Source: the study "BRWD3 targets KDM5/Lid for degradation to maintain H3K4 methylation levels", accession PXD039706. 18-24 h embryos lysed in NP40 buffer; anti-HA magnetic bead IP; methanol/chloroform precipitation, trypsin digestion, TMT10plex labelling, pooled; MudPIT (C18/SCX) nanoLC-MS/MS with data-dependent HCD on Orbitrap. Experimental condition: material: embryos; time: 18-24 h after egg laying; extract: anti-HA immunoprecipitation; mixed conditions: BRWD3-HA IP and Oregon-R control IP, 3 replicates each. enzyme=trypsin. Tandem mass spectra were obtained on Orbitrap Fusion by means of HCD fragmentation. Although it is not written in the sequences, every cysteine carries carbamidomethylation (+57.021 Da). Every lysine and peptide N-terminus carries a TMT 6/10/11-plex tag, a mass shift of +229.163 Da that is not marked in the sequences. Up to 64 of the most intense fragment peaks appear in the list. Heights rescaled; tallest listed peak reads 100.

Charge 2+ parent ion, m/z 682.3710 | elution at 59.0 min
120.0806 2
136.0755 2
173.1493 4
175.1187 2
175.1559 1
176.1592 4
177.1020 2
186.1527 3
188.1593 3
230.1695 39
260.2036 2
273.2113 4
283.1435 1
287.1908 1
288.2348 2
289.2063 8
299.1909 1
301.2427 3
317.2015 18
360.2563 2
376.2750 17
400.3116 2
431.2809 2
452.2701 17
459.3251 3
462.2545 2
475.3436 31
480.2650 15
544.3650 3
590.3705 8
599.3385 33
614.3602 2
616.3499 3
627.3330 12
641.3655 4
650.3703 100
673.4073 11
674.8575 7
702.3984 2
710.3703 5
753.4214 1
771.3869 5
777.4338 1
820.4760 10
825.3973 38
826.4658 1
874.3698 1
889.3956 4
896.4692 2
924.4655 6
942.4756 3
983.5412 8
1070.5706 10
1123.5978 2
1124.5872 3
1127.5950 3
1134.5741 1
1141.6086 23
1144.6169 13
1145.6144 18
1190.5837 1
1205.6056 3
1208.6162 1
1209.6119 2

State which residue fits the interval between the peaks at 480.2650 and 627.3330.
For a gap of 147.0680, the match is phenylalanine (F), with residue mass 147.0684.

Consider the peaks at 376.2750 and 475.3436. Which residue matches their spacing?
The observed gap, 99.0686, agrees with the residue mass of valine (V), 99.0684.

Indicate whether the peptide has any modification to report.
The answer is yes: oxidation on M4.

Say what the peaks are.
376.28 (y1 +K), 475.34 (y2 +V), 590.37 (y3 +D), 317.20 (b1 +S), 480.27 (b2 +Y), 627.33 (b3 +F), 889.40 (b5 +M(ox)D), 673.41 (y4-CH4SO), 820.48 (y5-CH4SO), 983.54 (y6-CH4SO), 462.25 (b2-H2O), 710.37 (b4-CH4SO), 825.40 (b5-CH4SO), 924.47 (b6-CH4SO), 289.21 (a1), 452.27 (a2), 599.34 (a3), 650.37 (parent-CH4SO^2), 120.08 (imm. F), 136.08 (imm. Y), 230.17 (cleaved tag)

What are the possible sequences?
SYFM(ox)DVK, 99%